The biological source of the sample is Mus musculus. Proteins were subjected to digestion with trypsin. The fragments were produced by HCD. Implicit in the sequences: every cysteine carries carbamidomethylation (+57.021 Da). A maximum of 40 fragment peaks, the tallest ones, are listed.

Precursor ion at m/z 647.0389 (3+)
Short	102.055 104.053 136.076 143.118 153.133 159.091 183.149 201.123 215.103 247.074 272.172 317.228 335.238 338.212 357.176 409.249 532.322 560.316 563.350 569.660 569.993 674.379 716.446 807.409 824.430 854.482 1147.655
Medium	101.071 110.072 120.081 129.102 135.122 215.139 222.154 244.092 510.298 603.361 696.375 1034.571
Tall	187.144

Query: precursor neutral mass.
1938.095 Da, the result of (m/z minus 1.00728) times 3.

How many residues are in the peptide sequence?
The peptide has 17 residues.

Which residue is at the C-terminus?
Lysine, i.e. K.

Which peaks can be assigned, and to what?
y1 153.133, y3 338.212, y4 409.249, y5 510.298, y6 696.375, y7 824.430, y9 1034.571, y10 1147.655, b2 215.139, y1-H2O 135.122, y7-NH3 807.409, y15-NH3^2 854.482, a2 187.144, int(IS) 201.123, int(SK[Label:13C(6)]) 222.154, int(QD) 244.092, int(ISK[Label:13C(6)]-H2O) 317.228, int(ISK[Label:13C(6)]) 335.238, int(IQD) 357.176, imm Q 101.071, imm W 159.091

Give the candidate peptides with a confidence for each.
TIQDISK[Label:13C(6)]LPLQWTAGQK[Label:13C(6)]
How sure: 99%
Runners-up: n/a

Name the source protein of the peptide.
CD177 antigen (Cd177, Q8R2S8), residues 409 to 425.

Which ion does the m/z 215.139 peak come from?
At m/z 215.139 the ion is b2, which denotes the first 2 residues (TI), charge 1+.

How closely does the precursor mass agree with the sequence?
Referenced to the computed m/z of 647.0398, the error is -1.5 ppm.